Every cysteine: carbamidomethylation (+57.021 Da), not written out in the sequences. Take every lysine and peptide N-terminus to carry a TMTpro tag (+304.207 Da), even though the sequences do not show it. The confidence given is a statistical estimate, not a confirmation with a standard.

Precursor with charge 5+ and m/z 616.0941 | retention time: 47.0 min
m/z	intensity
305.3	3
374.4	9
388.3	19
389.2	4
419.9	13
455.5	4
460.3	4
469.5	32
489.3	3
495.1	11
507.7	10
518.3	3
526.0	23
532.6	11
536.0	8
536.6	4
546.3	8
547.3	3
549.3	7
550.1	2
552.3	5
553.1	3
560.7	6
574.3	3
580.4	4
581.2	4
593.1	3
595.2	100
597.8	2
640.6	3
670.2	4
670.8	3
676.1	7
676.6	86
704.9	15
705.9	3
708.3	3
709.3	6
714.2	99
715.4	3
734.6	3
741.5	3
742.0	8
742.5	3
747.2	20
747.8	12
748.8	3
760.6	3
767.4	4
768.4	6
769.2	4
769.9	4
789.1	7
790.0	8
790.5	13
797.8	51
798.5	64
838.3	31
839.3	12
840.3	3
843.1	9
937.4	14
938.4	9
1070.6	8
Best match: DECEVLKGEEEDHVDHDQER
Match probability: 99%
Modifications: only the fixed ones | Chemical formula: C114[13C]14H200N32[15N]4O49S | Monoisotopic mass: 3075.4337 Da | Organism: Mus musculus | Observed mass: 3075.434 Da | Order not fixed by the main ion series: D1-E2, G8-E9, E10-R20
Peak annotations: 532.6 (y13(3+)), 549.3 (b2), 676.6 (y14(3+)), 704.9 (y11(2+)), 709.3 (b3), 714.2 (y15(3+)), 747.2 (y16(3+)), 797.8 (y13(2+)), 838.3 (b4), 839.3 (b4 13C), 937.4 (b5), 938.4 (b5 13C), 1070.6 (y15(2+))

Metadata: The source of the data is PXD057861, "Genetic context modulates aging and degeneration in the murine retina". The sample was prepared from Mus musculus. Conditions of this sample: material: retina; mixed conditions: nine mouse strains at 4, 12 and 18 months, both sexes, plus pooled carrier channel. Digestion enzyme: trypsin. Mass spectrometer: Orbitrap Eclipse. Fragmentation method: CID. Fragment m/z values are accurate only to about 0.5.